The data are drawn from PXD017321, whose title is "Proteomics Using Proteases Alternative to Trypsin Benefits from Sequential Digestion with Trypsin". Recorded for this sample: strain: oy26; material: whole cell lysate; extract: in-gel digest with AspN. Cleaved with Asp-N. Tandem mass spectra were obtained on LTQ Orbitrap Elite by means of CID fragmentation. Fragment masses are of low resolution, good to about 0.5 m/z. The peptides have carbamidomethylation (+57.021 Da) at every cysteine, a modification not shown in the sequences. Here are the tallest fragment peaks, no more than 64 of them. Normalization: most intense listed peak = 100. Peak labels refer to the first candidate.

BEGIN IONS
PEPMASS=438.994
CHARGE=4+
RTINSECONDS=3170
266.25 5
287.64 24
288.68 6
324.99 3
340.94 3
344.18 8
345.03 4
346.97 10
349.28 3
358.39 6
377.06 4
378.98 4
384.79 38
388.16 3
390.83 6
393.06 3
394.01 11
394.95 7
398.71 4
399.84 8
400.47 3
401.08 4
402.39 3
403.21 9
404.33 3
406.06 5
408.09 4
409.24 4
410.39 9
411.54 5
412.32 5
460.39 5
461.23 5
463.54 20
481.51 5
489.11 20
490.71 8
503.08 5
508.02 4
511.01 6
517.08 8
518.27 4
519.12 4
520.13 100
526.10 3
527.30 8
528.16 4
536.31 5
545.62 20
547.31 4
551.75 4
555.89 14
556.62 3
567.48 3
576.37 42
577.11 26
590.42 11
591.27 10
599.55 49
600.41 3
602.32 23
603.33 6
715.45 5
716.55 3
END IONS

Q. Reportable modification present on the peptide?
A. The answer is no.

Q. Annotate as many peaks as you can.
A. 463.54 is y8++; 520.13 is y9++ +L; 346.97 is y9+++; 576.37 is y10++ +L; 384.79 is y10+++; 489.11 is b4; 602.32 is b5 +L; 715.45 is b6 +L; 545.62 is b14+++; 603.33 is b5 M+1

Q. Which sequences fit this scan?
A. DRCGLLLERHAKIAT 99%